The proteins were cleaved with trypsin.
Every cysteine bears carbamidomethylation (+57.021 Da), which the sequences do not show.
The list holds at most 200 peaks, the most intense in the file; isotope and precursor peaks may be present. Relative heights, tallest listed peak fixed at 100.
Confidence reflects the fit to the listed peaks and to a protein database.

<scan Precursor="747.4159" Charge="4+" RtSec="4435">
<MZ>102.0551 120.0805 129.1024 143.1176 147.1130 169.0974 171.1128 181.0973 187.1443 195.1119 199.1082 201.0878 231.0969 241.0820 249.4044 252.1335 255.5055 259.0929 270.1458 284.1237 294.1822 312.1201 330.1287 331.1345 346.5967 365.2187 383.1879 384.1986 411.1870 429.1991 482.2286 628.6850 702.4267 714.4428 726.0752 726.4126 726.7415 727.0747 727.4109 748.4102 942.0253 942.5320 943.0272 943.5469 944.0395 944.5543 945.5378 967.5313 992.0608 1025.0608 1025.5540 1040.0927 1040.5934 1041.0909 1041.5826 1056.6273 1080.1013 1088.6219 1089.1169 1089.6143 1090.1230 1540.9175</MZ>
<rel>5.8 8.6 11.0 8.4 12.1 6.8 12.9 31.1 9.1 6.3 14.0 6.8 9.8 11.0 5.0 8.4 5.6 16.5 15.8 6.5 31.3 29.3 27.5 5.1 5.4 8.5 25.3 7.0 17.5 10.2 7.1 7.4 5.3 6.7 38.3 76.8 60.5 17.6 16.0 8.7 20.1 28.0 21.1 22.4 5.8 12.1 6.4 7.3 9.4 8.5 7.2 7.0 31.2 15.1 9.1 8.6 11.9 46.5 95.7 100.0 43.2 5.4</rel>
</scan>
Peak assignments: 147.1130 y1, 187.1443 y3^2, 943.5469 y8, 1056.6273 y9, 942.0253 y16^2, 1040.0927 y18^2, 1088.6219 y19^2, 726.0752 y19^3, 259.0929 b2, 330.1287 b3, 429.1991 b4, 129.1024 y1-H2O, 1080.1013 y19-NH3^2, 241.0820 b2-H2O, 312.1201 b3-H2O, 411.1870 b4-H2O, 482.2286 b5-H2O, 102.0551 a1, 231.0969 a2, 252.1335 int. APT-H2O, 270.1458 int. APT, 294.1822 int. PPV, 331.1345 b3+i, 726.4126 y19^3+i, 726.7415 y19^3+2i, 727.0747 y19^3+3i, 942.5320 y16^2+i, 943.0272 y16^2+2i, 944.5543 y8+i, 1089.1169 y19^2+i, 1089.6143 y19^2+2i, 1090.1230 y19^2+3i
Leading candidate: EEAVAPTLPPVPTKEEELLGEIRDLLK - fairly high
Calculated mass: 2985.6274 Da; Precursor error: +2.4 ppm; Share of listed intensity explained: 73%; Bond coverage: 10 of 26; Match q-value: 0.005; Precursor neutral mass: 2985.634 Da; Order not shown by the fragments: A5-L8, P10-V11, P12-L18, G20-D24